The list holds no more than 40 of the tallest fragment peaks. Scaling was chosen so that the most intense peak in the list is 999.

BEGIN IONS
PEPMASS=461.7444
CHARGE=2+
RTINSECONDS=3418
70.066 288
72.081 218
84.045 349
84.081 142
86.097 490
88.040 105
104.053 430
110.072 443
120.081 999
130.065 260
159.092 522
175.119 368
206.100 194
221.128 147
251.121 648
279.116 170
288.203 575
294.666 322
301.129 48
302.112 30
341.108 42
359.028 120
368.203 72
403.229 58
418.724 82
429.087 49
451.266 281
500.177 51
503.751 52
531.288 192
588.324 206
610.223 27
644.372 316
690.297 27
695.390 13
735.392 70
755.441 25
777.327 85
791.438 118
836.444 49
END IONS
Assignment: MFLQDLR
Confidence: 99%
Mods: none | Molecular formula: C41H67N11O11S | Theoretical neutral mass: 921.4742 Da | Error: +0.0 ppm | Intensity explained: 55% | Cleavages seen: 6 of 6 | Organism: Mus musculus | Order not fixed by the main ion series: none
Peak identities: imm(Q-17) 84.045, imm(L/I) 86.097, imm(D) 88.040, imm(M) 104.053, imm(F) 120.081, y(1) 175.119, a(2) 251.121, b(2) 279.116, y(2) 288.203, y(3) 403.229, y(4) 531.288, y(5) 644.372, y(6) 791.438
Likely also present: QDDWTFHYLR (3+), giving y(3) 451.266, y(4) 588.324, y(5) 735.392, y(6) 836.444

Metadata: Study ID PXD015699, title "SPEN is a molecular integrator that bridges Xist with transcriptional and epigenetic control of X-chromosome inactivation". The sample derives from Mus musculus. Conditions of this sample: material: nuclear extract; extract: GFP-trap immunoprecipitate. Protein cleavage by trypsin. MS2 spectra: HCD, acquired on Q Exactive HF-X.